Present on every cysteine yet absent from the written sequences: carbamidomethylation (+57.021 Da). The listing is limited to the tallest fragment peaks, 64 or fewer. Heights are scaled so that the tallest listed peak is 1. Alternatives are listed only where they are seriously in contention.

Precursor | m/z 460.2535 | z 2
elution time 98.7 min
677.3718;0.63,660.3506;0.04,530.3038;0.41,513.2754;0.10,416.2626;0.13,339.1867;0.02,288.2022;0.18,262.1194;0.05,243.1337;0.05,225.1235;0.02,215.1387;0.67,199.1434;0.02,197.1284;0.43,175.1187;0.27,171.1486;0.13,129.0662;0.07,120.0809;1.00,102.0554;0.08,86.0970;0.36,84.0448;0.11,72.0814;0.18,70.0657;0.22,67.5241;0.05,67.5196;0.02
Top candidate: EIFNQIR [50%]; else EIFNQLR [50%]
Measured neutral mass: 918.492 Da
Peak labels, taking the likeliest candidate: 120.0809 imm(F), 215.1387 a2+, 677.3718 y5+, 530.3038 y4+, 86.0970 imm(L/I), 175.1187 y1+, 288.2022 y2+, 416.2626 y3+, 84.0448 imm(E-H2O), 513.2754 y4-NH3+, 102.0554 a1+, 243.1337 b2+, 262.1194 internal FN, 660.3506 y5-NH3+, 225.1235 b2-H2O+, 339.1867 y5++

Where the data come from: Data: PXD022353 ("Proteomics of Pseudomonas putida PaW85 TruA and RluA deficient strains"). The analysed material came from Pseudomonas putida KT2440. Experimental condition: strain: PaW85 (KT2440 isogenic); material: whole cells; genotype: rluA deletion; medium: M9 glucose + casamino acids; time: mid-log phase. Digestion was done with trypsin. Acquired on LTQ Orbitrap XL.